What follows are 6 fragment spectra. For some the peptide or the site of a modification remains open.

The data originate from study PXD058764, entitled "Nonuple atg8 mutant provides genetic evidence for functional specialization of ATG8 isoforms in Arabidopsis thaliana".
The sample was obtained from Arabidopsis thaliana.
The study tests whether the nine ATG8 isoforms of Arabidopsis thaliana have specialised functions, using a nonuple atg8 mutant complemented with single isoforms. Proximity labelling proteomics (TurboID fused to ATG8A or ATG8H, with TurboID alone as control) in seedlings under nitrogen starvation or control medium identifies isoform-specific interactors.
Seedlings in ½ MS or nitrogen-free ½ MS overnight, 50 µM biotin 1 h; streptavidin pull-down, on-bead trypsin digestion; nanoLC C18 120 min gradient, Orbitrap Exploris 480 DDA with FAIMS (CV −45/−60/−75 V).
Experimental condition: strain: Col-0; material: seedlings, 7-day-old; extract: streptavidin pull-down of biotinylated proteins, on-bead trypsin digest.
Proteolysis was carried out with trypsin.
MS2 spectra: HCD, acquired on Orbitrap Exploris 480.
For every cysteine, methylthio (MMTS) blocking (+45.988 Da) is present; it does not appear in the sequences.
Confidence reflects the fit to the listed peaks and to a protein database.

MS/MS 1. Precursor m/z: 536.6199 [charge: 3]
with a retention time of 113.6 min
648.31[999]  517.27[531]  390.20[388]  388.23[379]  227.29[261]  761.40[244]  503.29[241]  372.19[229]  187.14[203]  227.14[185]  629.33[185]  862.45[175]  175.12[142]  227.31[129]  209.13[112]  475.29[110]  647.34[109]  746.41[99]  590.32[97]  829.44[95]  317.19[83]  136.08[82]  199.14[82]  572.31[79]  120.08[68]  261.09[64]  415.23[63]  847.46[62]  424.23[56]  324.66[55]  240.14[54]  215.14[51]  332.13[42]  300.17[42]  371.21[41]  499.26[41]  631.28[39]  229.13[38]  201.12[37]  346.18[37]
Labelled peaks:
- 175.12: y1
- 317.19: y3
- 388.23: y4
- 517.27: y5
- 648.31: y6
- 324.66: y6^2
- 761.40: y7
- 862.45: y8
- 227.14: b2
- 390.20: b3
- 503.29: b4
- 590.32: b5
- 647.34: b6
- 746.41: b7
- 847.46: b8
- 229.13: y2-NH3
- 300.17: y3-NH3
- 371.21: y4-NH3
- 499.26: y5-H2O
- 631.28: y6-NH3
- 209.13: b2-H2O
- 372.19: b3-H2O
- 572.31: b5-H2O
- 629.33: b6-H2O
- 829.44: b8-H2O
- 199.14: a2
- 475.29: a4
- 187.14: int. TI-CO
- 201.12: int. LS
- 215.14: int. TI
- 261.09: int. ME
- 332.13: int. MEA
- 346.18: int. TIM
- 136.08: immonium Y
Best match: [Delta:H(2)C(2)]-LSYLSGVTIMEAAAR (0.90)
Monoisotopic mass: 1606.8389 Da | Cleavages seen: 12 of 14 | Measured neutral mass: 1606.838 Da | Order taken from the database: L1-S2

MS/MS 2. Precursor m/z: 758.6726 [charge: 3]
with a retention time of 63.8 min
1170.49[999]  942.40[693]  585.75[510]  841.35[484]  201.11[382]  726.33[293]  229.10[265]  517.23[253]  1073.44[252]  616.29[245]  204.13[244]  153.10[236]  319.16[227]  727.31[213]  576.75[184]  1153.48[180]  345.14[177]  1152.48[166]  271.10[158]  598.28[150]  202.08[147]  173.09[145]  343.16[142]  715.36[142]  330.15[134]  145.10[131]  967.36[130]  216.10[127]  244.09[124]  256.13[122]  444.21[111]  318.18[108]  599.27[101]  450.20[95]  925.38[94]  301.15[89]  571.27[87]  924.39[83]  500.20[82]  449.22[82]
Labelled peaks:
- 204.13: y2
- 318.18: y3
- 449.22: y4
- 726.33: y7
- 841.35: y8
- 942.40: y9
- 1073.44: y10
- 1170.49: y11
- 585.75: y11^2
- 173.09: b2
- 517.23: b5
- 616.29: b6
- 715.36: b7
- 301.15: y3-NH3
- 924.39: y9-H2O
- 925.38: y9-NH3
- 1152.48: y11-H2O
- 1153.48: y11-NH3
- 576.75: y11-H2O^2
- 256.13: b3-H2O
- 500.20: b5-NH3
- 598.28: b6-H2O
- 599.27: b6-NH3
- 145.10: a2
- 201.11: int. PM-CO
- 202.08: int. SN
- 216.10: int. TN
- 229.10: int. PM
- 244.09: int. NE
- 330.15: int. TPM
- 343.16: int. NEV
- 345.14: int. TNE
- 444.21: int. TNEV
Best match: ATTNEVVSNSTPMTN[Deamidated]GGYMNGK (0.75) / ATTNEVVSNSTPMTNGGYMN[Deamidated]GK (0.20)
The fragments leave the site open.
Measured neutral mass: 2272.996 Da

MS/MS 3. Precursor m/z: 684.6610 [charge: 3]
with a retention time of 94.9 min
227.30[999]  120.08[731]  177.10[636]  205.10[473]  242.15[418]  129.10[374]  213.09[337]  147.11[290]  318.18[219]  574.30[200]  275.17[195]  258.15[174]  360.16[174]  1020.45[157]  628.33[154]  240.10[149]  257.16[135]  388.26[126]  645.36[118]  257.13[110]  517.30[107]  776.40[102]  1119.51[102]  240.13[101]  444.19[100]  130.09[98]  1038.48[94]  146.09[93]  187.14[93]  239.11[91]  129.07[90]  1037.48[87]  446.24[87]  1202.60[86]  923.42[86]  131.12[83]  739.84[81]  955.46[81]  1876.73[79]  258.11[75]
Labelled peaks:
- 147.11: y1
- 275.17: y2
- 388.26: y3
- 517.30: y4
- 645.36: y5
- 776.40: y6
- 1020.45: y8
- 1119.51: y9
- 739.84: y12^2
- 205.10: b2
- 318.18: b3
- 446.24: b4
- 574.30: b5
- 129.10: y1-H2O
- 130.09: y1-NH3
- 257.16: y2-H2O
- 258.15: y2-NH3
- 628.33: y5-NH3
- 1202.60: y10-CH4SO
- 177.10: a2
- 213.09: int. PD
- 240.10: int. QE-H2O
- 242.15: int. LQ
- 257.13: int. QQ
- 258.11: int. QE
- 360.16: int. PDF
- 120.08: immonium F
Best match: GFLQQPDFVN[Ammonia-loss]M[Oxidation]MQEIQK (0.35)
Measured neutral mass: 2050.961 Da

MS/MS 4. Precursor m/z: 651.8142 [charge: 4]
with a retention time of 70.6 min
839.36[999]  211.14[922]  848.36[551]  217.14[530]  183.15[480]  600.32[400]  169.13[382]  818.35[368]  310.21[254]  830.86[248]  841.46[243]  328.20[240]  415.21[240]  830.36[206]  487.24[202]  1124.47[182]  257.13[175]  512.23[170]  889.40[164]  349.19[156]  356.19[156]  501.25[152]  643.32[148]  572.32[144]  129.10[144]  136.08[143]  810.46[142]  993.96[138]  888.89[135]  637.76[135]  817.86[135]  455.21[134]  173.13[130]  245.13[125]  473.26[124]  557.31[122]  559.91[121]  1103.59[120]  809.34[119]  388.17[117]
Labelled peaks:
- 415.21: y3
- 643.32: y5
- 848.36: y14^2
- 245.13: b2
- 501.25: b6
- 600.32: b7
- 810.46: b9
- 129.10: y1-H2O
- 512.23: y4-H2O
- 839.36: y14-H2O^2
- 888.89: y15-H2O^2
- 993.96: y17-H2O^2
- 217.14: a2
- 473.26: a6
- 572.32: a7
- 183.15: int. PL-CO
- 211.14: int. PL
- 257.13: int. GAAG
- 310.21: int. VPL
- 136.08: immonium Y
- 889.40: y15-H2O^2 13C
Best match: IMGAAGVPLVP[Oxidation]GYHGH[Oxidation]EQDIDHMK (0.15) / IMGAAGVPLVP[Oxidation]GYH[Oxidation]GHEQDIDHMK (0.15) / IMGAAGVPLVPGYH[Oxidation]GH[Oxidation]EQDIDHMK (0.05)
The fragments leave the site open.
Measured neutral mass: 2603.228 Da

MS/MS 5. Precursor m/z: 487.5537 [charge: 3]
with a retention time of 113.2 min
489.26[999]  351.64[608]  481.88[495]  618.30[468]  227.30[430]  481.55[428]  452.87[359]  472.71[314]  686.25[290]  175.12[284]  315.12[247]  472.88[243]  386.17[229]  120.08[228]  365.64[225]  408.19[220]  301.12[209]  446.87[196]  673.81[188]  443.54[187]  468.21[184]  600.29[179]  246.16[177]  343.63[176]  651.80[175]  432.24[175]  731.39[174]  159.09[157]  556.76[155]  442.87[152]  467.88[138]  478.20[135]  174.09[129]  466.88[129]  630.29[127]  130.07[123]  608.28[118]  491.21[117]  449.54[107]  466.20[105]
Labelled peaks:
- 175.12: y1
- 246.16: y2
- 432.24: y3
- 489.26: y4
- 618.30: y5
- 731.39: y6
- 556.76: y9^2
- 630.29: y10^2
- 673.81: y11^2
- 449.54: y11^3
- 600.29: y5-H2O
- 491.21: y8-H2O^2
- 174.09: a2
- 481.55: precursor-H2O^3
- 481.88: precursor-NH3^3
- 120.08: immonium F
- 159.09: immonium W
Best match: NSFIETLEGWAR with a calcium ion in place of two protons (+37.947 Da) (unlocalised) (0.90)
Measured neutral mass: 1459.639 Da

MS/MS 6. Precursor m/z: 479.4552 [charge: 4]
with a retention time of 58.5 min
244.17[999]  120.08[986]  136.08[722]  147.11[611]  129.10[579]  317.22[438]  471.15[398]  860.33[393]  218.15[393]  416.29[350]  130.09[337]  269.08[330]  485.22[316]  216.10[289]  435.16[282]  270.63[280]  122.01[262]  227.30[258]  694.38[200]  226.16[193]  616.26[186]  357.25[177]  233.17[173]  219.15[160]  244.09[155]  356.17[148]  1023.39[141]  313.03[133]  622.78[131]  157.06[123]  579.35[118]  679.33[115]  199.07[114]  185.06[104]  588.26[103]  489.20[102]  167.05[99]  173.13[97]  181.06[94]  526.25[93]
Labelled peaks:
- 147.11: y1
- 244.17: y2
- 357.25: y3
- 588.26: y10^2
- 244.09: b2
- 129.10: y1-H2O
- 130.09: y1-NH3
- 226.16: y2-H2O
- 622.78: y11-H2O^2
- 679.33: y12-H2O^2
- 216.10: a2
- 120.08: immonium F
Best match: NECFLSHKDDSPDLPK with an aluminium ion in place of three protons (+23.958 Da); the site is not settled (0.40)
Measured neutral mass: 1913.792 Da